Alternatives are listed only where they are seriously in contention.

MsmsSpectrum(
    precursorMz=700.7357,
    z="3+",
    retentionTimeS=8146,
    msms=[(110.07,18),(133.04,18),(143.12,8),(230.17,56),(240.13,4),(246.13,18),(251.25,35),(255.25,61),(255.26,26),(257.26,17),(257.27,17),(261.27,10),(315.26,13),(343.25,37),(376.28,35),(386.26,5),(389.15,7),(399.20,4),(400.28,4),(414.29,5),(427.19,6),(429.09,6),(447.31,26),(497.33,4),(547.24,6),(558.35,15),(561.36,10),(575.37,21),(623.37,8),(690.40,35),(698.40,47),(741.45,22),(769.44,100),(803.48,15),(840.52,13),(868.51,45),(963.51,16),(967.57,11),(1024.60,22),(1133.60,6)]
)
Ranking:
- [TMT6plex]-LPGSGGAVVGLC[Carbamidomethyl]LDQAK[TMT6plex] | 99%
Theoretical neutral mass: 2099.1815 Da; Error: +1.8 ppm; Matched intensity: 69%; Bond coverage: 13 of 16; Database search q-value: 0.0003; From protein: Glucuronokinase with putative uridyl pyrophosphorylase (A0A3Q2CA97); Taxon: Cyprinodon variegatus; Precursor neutral mass: 2099.185 Da; Residues whose order the peaks leave open: P2-G3, S4-G6
Identified fragments: b7 769.44, intact tag 230.17, b6 698.40, b8 868.51, b1 343.25, y1 376.28, y4 690.40, y2 447.31, a7 741.45, b10 1024.60, y3 575.37, C(cam) immonium 133.04, y6 963.51, y5 803.48, y3-NH3 558.35, a1 315.26, a8 840.52, b9 967.57, b5-H2O 623.37, int C[Carbamidomethyl]LD 389.15, int PGSGGA 427.19, b3 497.33

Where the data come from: Sampled organism(s): Cyprinodon variegatus. Conditions of this sample: run type: fraction series; material: liver; sex: male; TMT mix: 5 ethinyl estradiol 100 ng/L pools and 5 solvent control (DMSO) pools; time: 7 days exposure. The enzyme used for digestion was trypsin. Mass spectrometer used: LTQ Orbitrap Elite.